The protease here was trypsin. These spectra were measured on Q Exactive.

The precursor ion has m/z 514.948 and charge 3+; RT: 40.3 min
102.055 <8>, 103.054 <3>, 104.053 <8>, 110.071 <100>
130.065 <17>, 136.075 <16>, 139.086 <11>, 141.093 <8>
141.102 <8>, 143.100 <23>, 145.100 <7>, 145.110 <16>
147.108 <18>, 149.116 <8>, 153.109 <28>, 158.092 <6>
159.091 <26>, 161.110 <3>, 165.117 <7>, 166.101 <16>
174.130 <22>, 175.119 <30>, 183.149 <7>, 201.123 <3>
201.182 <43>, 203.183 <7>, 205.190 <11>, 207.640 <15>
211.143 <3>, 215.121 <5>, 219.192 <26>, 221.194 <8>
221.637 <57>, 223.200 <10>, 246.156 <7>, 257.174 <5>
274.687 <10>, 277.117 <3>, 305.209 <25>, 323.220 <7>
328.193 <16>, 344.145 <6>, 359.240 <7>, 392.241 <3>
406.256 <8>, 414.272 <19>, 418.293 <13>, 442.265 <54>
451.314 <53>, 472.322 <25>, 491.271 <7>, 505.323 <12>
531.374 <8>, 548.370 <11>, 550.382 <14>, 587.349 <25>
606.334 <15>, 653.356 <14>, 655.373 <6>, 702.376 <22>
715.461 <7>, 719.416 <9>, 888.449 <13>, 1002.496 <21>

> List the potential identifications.
(itraq8)-HVNWDDLLAR [near certain]

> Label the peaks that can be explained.
110.071 is H immonium | 158.092 is y1-NH3 | 159.091 is W immonium | 175.119 is y1 | 221.637 is b1^2 | 246.156 is y2 | 305.209 is cleaved tag | 328.193 is b3^2 | 344.145 is internal DDL | 359.240 is y3 | 414.272 is a1 | 442.265 is b1 | 472.322 is y4 | 587.349 is y5 | 655.373 is b3 | 702.376 is y6 | 888.449 is y7 | 1002.496 is y8